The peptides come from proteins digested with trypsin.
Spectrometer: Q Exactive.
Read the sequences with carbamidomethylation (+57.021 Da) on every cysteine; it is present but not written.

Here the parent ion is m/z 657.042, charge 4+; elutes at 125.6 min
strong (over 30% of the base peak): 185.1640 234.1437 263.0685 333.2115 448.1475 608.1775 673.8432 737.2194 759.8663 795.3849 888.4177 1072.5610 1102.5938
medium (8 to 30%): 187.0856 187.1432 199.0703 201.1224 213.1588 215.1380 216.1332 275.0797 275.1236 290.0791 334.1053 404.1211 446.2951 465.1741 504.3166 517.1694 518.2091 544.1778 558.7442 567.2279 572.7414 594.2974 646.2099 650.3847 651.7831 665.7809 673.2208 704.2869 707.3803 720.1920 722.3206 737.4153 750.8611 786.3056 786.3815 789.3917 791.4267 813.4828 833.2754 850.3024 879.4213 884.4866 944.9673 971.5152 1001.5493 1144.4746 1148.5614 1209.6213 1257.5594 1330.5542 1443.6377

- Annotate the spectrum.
  int(LV-28) 185.1640 | b(2)-64 199.0703 | int(LV) 213.1588 | y(4)-17^2 215.1380 | y(2)-18 216.1332 | y(2) 234.1437 | b(2) 263.0685 | int(NC) 275.0797 | int(HH) 275.1236 | int(CE) 290.0791 | y(3) 333.2115 | b(3) 334.1053 | int(NCE) 404.1211 | y(4) 446.2951 | b(4) 448.1475 | b(5)-64 544.1778 | b(5) 608.1775 | y(6) 650.3847 | b(6)-64 673.2208 | y(12)^2 673.8432 | b(6)-17 720.1920 | b(6) 737.2194 | y(7) 737.4153 | y(14)-18^2 750.8611 | y(14)^2 759.8663 | b(7)-64 786.3056 | y(15)-18^2 786.3815 | y(15)^2 795.3849 | b(7)-17 833.2754 | b(7) 850.3024 | y(16)-18^2 879.4213 | y(8) 884.4866 | y(16)^2 888.4177 | y(17)^2 944.9673 | y(9) 971.5152 | y(10) 1072.5610 | y(11) 1209.6213

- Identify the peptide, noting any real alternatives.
  M[Oxidation]DANCEIWAGDHHTSFSGFLVSK
P(correct): 99%

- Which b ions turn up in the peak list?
  b2, b3, b4, b5, b6 and b7.

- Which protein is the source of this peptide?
  Complement C1q-like protein 4 (LOC115589657, A0A671VUV6), residues 146 to 168.